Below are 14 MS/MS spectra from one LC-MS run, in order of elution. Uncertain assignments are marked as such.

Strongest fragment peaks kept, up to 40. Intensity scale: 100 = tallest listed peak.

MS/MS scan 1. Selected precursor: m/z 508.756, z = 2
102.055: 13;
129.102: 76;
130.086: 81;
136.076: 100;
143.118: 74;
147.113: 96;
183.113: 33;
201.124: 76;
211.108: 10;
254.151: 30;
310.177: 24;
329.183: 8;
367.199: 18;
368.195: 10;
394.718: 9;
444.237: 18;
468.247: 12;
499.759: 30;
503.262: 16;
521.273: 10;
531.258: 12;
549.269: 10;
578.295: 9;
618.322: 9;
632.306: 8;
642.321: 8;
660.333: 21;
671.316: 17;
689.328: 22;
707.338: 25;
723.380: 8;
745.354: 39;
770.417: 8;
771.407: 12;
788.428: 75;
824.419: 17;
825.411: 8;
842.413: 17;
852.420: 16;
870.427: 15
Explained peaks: 147.113 (y1) | 310.177 (y2) | 367.199 (y3) | 468.247 (y4) | 745.354 (y7) | 444.237 (y8++) | 329.183 (b3) | 549.269 (b5) | 707.338 (b7) | 129.102 (y1-H2O) | 130.086 (y1-NH3) | 254.151 (b2-H2O) | 368.195 (b4-H2O) | 531.258 (b5-H2O) | 632.306 (b6-H2O) | 689.328 (b7-H2O) | 102.055 (a1) | 521.273 (a5) | 136.076 (Imm-Y)
Proposed sequence: EK[Methyl]GGYTGYK
Match probability: 0.90
Protein match: Autotransporter beta-domain protein (HMPREF0397_1283, D5RDJ8)
Residues: 494-502

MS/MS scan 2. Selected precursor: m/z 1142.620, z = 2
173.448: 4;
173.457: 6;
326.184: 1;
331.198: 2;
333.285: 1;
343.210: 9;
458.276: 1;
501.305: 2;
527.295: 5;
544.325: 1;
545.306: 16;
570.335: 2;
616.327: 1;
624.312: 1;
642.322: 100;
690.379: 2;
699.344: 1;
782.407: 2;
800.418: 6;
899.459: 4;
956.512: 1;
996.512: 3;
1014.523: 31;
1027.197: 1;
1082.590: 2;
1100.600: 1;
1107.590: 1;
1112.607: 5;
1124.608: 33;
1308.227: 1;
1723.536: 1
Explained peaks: 343.210 (b3) | 527.295 (b5) | 642.322 (b6) | 699.344 (b7) | 899.459 (b9) | 996.512 (b10) | 1124.608 (b11) | 326.184 (b3-NH3) | 624.312 (b6-H2O) | 1107.590 (b11-NH3)
Proposed sequence: SVRPSN[Deamidated]GISPKFYYEIIGKK
Match probability: 0.90
Protein match: Pseudaminic acid synthase (pseI, D5RFF8)
Residues: 467-486

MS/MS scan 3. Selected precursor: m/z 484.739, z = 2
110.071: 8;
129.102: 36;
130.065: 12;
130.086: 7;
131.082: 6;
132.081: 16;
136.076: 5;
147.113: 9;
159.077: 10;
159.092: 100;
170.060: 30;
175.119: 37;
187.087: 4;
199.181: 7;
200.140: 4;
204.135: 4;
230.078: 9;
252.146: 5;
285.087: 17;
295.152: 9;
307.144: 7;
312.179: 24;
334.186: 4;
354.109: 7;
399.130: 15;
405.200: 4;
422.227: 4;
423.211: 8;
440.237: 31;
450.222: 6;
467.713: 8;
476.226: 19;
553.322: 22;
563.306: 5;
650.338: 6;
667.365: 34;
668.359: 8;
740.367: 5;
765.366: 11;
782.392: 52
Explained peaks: 175.119 (y1) | 312.179 (y2) | 440.237 (y3) | 553.322 (y4) | 667.365 (y5) | 334.186 (y5++) | 782.392 (y6) | 295.152 (y2-NH3) | 422.227 (y3-H2O) | 423.211 (y3-NH3) | 650.338 (y5-NH3) | 765.366 (y6-NH3) | 285.087 (b2-NH3) | 399.130 (b3-NH3) | 476.226 (parent-NH3++) | 230.078 (internal N[Deamidated]N) | 110.071 (Imm-H) | 159.092 (Imm-W)
Proposed sequence: WN[Deamidated]NIQHR
Match probability: 0.99
Protein match: Probable transcriptional regulatory protein FN1661 (FN1661, Q8RIE0)
Residues: 7-13

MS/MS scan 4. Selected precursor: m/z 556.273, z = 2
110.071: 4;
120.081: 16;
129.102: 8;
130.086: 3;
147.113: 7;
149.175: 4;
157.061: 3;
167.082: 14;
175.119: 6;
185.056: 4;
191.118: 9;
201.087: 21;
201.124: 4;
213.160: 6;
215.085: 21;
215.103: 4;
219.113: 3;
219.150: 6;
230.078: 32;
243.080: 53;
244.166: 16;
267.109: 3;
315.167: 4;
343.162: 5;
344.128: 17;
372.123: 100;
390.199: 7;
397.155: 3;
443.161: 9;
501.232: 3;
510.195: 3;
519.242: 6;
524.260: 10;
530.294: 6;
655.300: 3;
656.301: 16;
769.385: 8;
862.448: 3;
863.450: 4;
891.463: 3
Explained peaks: 147.113 (y1) | 390.199 (y3) | 519.242 (y4) | 656.301 (y5) | 769.385 (y6) | 230.078 (b2) | 343.162 (b3) | 129.102 (y1-H2O) | 130.086 (y1-NH3) | 501.232 (y4-H2O) | 315.167 (a3) | 510.195 (internal HENE) | 110.071 (Imm-H)
Proposed sequence: N[Deamidated]NIIHENEK
Match probability: 0.55
Alternative assignments: NN[Deamidated]IIHENEK - 0.45
Same sequence; the site is what is uncertain.
Protein match: Glucose-1-phosphate adenylyltransferase, GlgD subunit (glgD, D5RDM0)
Residues: 347-355

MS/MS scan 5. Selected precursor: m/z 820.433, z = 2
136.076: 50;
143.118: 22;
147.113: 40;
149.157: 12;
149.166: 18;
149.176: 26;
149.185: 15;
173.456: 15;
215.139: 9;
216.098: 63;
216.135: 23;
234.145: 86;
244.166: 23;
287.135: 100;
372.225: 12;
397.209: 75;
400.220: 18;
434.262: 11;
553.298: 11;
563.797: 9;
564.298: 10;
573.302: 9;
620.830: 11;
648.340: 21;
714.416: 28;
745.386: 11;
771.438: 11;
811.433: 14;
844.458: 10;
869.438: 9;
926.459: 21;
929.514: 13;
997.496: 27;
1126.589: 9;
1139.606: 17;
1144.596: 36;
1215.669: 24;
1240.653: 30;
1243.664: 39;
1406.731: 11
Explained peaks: 147.113 (y1) | 234.145 (y2) | 397.209 (y3) | 553.298 (y5) | 869.438 (y9) | 926.459 (y10) | 997.496 (y11) | 1139.606 (y12) | 1240.653 (y13) | 620.830 (y13++) | 216.098 (b2) | 287.135 (b3) | 400.220 (b4) | 714.416 (b7) | 771.438 (b8) | 929.514 (b10) | 1144.596 (b13) | 1243.664 (b14) | 1406.731 (b15) | 216.135 (y2-H2O) | 1126.589 (b13-H2O) | 563.797 (b13-H2O++) | 372.225 (a4) | 1215.669 (a14) | 811.433 (parent-H2O++) | 215.139 (internal IT) | 244.166 (internal TK[Methyl]) | 136.076 (Imm-Y) | 564.298 (b13-H2O++ isotope)
Proposed sequence: TNAITK[Methyl]AGTGGTGVYSK
Match probability: 0.90
Protein match: Fusobacterium outer membrane protein family (HMPREF0397_1154, D5RD69)
Residues: 1115-1131

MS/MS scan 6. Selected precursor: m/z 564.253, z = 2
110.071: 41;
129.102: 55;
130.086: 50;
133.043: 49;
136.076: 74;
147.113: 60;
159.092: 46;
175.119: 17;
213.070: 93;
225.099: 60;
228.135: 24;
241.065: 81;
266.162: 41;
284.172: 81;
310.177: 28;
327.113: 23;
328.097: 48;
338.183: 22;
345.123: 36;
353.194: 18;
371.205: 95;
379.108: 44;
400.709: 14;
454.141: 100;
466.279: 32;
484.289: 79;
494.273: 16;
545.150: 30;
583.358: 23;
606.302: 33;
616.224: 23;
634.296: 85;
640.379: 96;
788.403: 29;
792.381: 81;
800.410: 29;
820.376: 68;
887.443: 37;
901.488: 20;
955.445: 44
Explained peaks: 147.113 (y1) | 284.172 (y2) | 371.205 (y3) | 484.289 (y4) | 583.358 (y5) | 640.379 (y6) | 800.410 (y7) | 400.709 (y7++) | 887.443 (y8) | 241.065 (b2) | 328.097 (b3) | 545.150 (b5) | 129.102 (y1-H2O) | 130.086 (y1-NH3) | 266.162 (y2-H2O) | 353.194 (y3-H2O) | 466.279 (y4-H2O) | 213.070 (a2) | 225.099 (internal SH) | 327.113 (internal PSC[Carbamidomethyl]-H2O) | 338.183 (internal LSH) | 345.123 (internal PSC[Carbamidomethyl]) | 110.071 (Imm-H) | 133.043 (Imm-C(cam))
Proposed sequence: C[Pyro-carbamidomethyl]PSC[Carbamidomethyl]GVLSHK
Match probability: 0.75

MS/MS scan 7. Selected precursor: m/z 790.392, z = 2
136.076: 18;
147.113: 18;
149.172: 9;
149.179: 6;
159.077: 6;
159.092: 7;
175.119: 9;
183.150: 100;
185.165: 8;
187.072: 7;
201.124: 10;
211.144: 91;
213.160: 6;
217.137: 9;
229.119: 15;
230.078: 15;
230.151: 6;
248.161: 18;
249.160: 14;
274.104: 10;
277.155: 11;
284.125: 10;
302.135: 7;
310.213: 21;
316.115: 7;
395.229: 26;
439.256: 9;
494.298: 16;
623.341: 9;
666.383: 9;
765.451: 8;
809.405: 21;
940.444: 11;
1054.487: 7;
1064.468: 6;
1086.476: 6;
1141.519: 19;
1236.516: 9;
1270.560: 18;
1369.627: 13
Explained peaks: 147.113 (y1) | 248.161 (y2) | 395.229 (y3) | 494.298 (y4) | 623.341 (y5) | 809.405 (y7) | 940.444 (y8) | 1054.487 (y9) | 1141.519 (y10) | 1270.560 (y11) | 1369.627 (y12) | 211.144 (b2) | 310.213 (b3) | 439.256 (b4) | 1086.476 (b10) | 230.151 (y2-H2O) | 183.150 (a2) | 159.077 (internal GE-CO) | 185.165 (internal LV-CO) | 187.072 (internal GE) | 201.124 (internal VE-CO) | 213.160 (internal LV) | 229.119 (internal VE) | 316.115 (internal GEE)
Proposed sequence: PLVESNMGEEVFTK
Match probability: 0.99
Protein match: DUF5105 domain-containing protein (HMPREF0397_0337, D5RAV2)
Residues: 100-113

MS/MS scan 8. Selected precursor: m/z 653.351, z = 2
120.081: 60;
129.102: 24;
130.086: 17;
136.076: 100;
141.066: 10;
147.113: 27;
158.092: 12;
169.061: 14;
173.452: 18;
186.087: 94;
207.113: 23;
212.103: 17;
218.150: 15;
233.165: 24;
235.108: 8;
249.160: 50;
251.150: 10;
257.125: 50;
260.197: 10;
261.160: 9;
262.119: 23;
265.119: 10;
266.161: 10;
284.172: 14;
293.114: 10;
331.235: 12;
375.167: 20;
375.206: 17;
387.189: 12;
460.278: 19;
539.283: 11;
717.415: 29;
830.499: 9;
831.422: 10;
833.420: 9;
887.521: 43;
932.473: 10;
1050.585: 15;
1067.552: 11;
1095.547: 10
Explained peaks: 147.113 (y1) | 261.160 (y3) | 831.422 (y8) | 932.473 (y9) | 129.102 (y1-H2O) | 130.086 (y1-NH3) | 136.076 (Imm-Y)
Proposed sequence: KMITVYPPNGGK as its M+1 isotope
Match probability: 0.40

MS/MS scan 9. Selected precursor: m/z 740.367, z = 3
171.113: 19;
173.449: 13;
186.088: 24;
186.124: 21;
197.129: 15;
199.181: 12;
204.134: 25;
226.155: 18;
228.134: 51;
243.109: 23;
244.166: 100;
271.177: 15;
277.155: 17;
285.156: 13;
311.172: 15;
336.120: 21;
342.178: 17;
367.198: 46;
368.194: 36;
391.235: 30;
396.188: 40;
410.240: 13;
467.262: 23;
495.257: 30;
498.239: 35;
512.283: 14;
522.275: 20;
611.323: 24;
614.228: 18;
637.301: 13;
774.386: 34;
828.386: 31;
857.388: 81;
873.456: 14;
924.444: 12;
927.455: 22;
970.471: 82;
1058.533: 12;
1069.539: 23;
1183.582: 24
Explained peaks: 204.134 (y2) | 367.198 (y3) | 498.239 (y4) | 611.323 (y5) | 774.386 (y6) | 873.456 (y7) | 1058.533 (y9) | 828.386 (b7) | 927.455 (b8) | 186.124 (y2-H2O) | 285.156 (internal NAV)
Proposed sequence: N[Deamidated]KLENNNVYANAVYLMYGK
Match probability: 0.30
Alternative assignments: NKLENNN[Deamidated]VYANAVYLMYGK - 0.25; NKLENN[Deamidated]NVYANAVYLMYGK - 0.20; NKLEN[Deamidated]NNVYANAVYLMYGK - 0.15
Same sequence; the site is what is uncertain.
Protein match: Methyltransferase domain protein (HMPREF0397_0624, D5RBN9)
Residues: 382-400

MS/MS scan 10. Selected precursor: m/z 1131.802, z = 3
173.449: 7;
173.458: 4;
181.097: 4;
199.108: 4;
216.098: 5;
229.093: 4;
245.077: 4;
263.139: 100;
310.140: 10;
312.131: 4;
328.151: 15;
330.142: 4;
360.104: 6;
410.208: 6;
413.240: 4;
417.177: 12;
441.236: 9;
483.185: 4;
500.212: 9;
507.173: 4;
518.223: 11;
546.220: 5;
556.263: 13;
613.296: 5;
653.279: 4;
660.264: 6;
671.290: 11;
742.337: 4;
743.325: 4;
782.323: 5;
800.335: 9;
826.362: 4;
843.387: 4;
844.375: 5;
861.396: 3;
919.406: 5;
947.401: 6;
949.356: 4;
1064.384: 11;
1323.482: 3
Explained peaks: 263.139 (y2) | 410.208 (y3) | 417.177 (b4) | 518.223 (b5) | 861.396 (b8) | 500.212 (b5-H2O) | 613.296 (b6-H2O) | 742.337 (b7-H2O) | 743.325 (b7-NH3) | 843.387 (b8-H2O) | 844.375 (b8-NH3) | 181.097 (internal TP-H2O) | 199.108 (internal TP) | 216.098 (internal TN) | 229.093 (internal NN) | 245.077 (internal DE) | 310.140 (internal ETP-H2O) | 312.131 (internal TNN-H2O) | 328.151 (internal ETP) | 330.142 (internal TNN) | 360.104 (internal DDE) | 441.236 (internal IETP) | 507.173 (internal DDEF) | 546.220 (internal PGFDE) | 556.263 (internal PTEID) | 660.264 (internal PGFDEN) | 671.290 (internal PTEIDD)
Proposed sequence: STNNTIETPGFDENSSDDMGAPTEIDDEFPF as its M+1 isotope
Match probability: 0.50
Alternative assignments: STNNTIETPGFDEN[Deamidated]SSDDMGAPTEIDDEFPF - 0.10
Deamidation and a 13C precursor both add about 1 Da.

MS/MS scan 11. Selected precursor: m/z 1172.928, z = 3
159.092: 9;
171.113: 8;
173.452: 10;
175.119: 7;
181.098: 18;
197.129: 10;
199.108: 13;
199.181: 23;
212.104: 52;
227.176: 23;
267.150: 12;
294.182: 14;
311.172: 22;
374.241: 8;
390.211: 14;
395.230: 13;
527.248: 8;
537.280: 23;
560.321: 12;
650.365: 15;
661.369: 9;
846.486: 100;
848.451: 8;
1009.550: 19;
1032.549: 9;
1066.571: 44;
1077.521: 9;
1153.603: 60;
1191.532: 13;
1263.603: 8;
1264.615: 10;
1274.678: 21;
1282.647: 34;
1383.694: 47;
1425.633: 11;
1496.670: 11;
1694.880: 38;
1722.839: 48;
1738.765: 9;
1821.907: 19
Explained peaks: 175.119 (y1) | 390.211 (y4) | 537.280 (y5) | 650.365 (y6) | 846.486 (y8) | 1009.550 (y9) | 1066.571 (y10) | 1153.603 (y11) | 1282.647 (y12) | 1383.694 (y13) | 1694.880 (y16) | 227.176 (b2) | 1032.549 (b9) | 1274.678 (b11) | 1722.839 (b15) | 1821.907 (b16) | 199.181 (a2) | 171.113 (internal PT-CO) | 181.098 (internal PT-H2O) | 197.129 (internal VP) | 199.108 (internal PT)
Proposed sequence: LLASFTENRLEGFEDVPTLTESGYPVIFGSAR as its M+1 isotope
Match probability: 0.60
Alternative assignments: ILASFTDQRLEGFEDVPTLTESGYPVIFGSAR as its M+1 isotope - 0.25
More than one sequence is compatible with the scan.

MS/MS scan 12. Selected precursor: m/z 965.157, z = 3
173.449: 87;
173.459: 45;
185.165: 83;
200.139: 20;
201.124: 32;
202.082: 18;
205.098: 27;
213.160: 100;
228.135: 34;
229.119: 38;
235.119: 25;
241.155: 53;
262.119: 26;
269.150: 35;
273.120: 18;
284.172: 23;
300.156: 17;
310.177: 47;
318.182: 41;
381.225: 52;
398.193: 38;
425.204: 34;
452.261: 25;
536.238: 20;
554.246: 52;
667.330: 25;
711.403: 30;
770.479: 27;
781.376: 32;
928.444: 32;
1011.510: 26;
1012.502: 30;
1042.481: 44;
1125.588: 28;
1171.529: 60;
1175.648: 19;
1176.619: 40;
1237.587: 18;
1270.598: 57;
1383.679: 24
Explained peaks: 310.177 (y2) | 425.204 (y3) | 554.246 (y4) | 667.330 (y5) | 781.376 (y6) | 928.444 (y7) | 1042.481 (y8) | 1171.529 (y9) | 1270.598 (y10) | 1383.679 (y11) | 213.160 (b2) | 711.403 (b7) | 1011.510 (b10) | 536.238 (y4-H2O) | 185.165 (a2) | 200.139 (internal NI-CO) | 201.124 (internal VE-CO) | 202.082 (internal NS) | 228.135 (internal NI) | 229.119 (internal VE) | 262.119 (internal NF) | 273.120 (internal NSA) | 300.156 (internal GEL)
Proposed sequence: IVVN[Deamidated]GNINGELLNSAIVENFNIEDYK as its M+1 isotope
Match probability: 0.75
Alternative assignments: IVVNGN[Deamidated]INGELLNSAIVENFNIEDYK as its M+1 isotope - 0.10; IVVNGNIN[Deamidated]GELLNSAIVENFNIEDYK as its M+1 isotope - 0.05
Protein match: Uncharacterized protein (HMPREF0397_0003, D5R9W8)
Residues: 269-294

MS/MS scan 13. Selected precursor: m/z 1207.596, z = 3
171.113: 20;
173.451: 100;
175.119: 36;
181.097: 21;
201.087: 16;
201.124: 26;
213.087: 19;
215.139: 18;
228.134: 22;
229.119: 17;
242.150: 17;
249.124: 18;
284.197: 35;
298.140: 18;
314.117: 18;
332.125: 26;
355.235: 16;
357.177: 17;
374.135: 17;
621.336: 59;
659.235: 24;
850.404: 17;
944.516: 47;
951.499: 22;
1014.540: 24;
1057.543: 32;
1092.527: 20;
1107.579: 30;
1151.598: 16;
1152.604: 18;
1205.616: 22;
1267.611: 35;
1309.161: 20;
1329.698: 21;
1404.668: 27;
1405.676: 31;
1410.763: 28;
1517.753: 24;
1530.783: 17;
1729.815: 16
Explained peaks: 175.119 (y1) | 944.516 (y9) | 1107.579 (y10) | 1267.611 (y11) | 1404.668 (y12) | 1517.753 (y13) | 951.499 (y17++) | 1057.543 (y19++) | 1309.161 (y23++) | 201.087 (b2) | 332.125 (b3) | 314.117 (b3-H2O) | 659.235 (b6-H2O) | 284.197 (internal GIL) | 357.177 (internal LNE) | 1405.676 (y12 isotope)
Proposed sequence: EAMEDTVNILNEFPDITGILHC[Carbamidomethyl]YPGSVETAKR as its M+1 isotope
Match probability: 0.85
Protein match: Hydrolase, TatD family (tatD, D5RCA4)
Residues: 131-162

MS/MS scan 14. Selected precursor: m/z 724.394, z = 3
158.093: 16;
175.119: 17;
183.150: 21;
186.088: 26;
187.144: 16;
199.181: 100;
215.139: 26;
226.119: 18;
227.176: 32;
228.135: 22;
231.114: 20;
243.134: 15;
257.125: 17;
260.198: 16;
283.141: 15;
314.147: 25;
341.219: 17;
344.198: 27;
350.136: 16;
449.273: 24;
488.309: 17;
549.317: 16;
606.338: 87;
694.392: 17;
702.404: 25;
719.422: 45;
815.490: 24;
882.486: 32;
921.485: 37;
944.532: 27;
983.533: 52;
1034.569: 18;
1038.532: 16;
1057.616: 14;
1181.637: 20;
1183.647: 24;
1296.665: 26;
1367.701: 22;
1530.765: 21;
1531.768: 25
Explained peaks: 449.273 (y4) | 921.485 (y8) | 1034.569 (y9) | 1181.637 (y10) | 1296.665 (y11) | 1367.701 (y12) | 1530.765 (y13) | 227.176 (b2) | 341.219 (b3) | 199.181 (a2) | 228.135 (internal AGV) | 257.125 (internal NAA) | 314.147 (internal NAAG) | 350.136 (internal YAD) | 1531.768 (y13 isotope)
Proposed sequence: LINAAGVYADFINNMLSSKK as its M+2 isotope
Match probability: 0.90
Protein match: FAD dependent oxidoreductase (glpO, D5RC44)
Residues: 219-238

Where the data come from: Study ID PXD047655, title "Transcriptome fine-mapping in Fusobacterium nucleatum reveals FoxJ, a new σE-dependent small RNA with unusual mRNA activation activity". Biological source: Fusobacterium nucleatum subsp. nucleatum ATCC 23726. Sample details: strain: ATCC 23726; material: cells; genome: NZ_CP028109.1. Peptides were generated by digestion with trypsin. Acquisition: HCD on Orbitrap Fusion.